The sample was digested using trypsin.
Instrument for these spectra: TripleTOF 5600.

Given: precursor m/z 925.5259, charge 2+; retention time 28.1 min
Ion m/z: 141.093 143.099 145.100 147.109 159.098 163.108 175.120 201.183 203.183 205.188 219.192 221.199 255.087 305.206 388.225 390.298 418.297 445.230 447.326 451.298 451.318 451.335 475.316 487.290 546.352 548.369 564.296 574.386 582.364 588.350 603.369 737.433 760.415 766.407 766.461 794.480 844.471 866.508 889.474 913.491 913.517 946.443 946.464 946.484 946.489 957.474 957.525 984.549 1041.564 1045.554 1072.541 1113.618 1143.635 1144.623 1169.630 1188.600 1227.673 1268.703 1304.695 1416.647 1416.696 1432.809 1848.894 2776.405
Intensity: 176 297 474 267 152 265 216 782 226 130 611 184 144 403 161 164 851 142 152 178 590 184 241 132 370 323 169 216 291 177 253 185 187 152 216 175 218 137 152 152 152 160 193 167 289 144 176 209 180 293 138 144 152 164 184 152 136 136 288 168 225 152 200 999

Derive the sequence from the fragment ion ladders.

The precursor ion (m/z 925.5259, charge 2+) has a neutral mass of 1849.037 Da.

y series | from C-terminus | start H2O + H+ (19.018):
y1 451.318: +432.300 = K(+304.21)
y2 582.364: +131.046 = M
y? 866.508: +284.144 = a gap that may be F + H, or Q + R (this step gives no order)
y? 1304.695: +438.187 = a gap (residues unknown)
Final y -> MH+: 545.35 = a gap that may be L/I + Q, after taking off the terminal +304.21 (this step gives no order)

b series, reading in from the N-terminus, initial value a proton (1.007):
b1 418.297: +417.290 = L/I with the terminal +304.21
b2 546.352: +128.055 = Q
b3 603.369: +57.017 = G
b5 913.517: +310.148 = a gap that may be F + Y (this step gives no order)
b6 984.549: +71.032 = A
b7 1041.564: +57.015 = G
b8 1169.630: +128.066 = Q
b9 1268.703: +99.073 = V
Subtracting water and the last b ion from MH+: 563.33 = a gap that may be K(+304.21) + M (this step gives no order)

These singly charged ions give only part of the sequence: (itraq8)-LQG<310.148>AGQVMK(itraq8). L stands for leucine or isoleucine, which have the same mass.

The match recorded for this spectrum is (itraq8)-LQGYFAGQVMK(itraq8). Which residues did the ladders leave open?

YF weighs 310.132, for the gap of 310.148.
Peptide mass: 1849.038 Da (calculated).

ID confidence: 0.99
Identified fragments:
* 451.32 = y1
* 582.36 = y2
* 866.51 = y5
* 1304.70 = y9
* 418.30 = b1
* 546.35 = b2
* 603.37 = b3
* 913.52 = b5
* 984.55 = b6
* 1041.56 = b7
* 1169.63 = b8
* 1268.70 = b9
* 390.30 = a1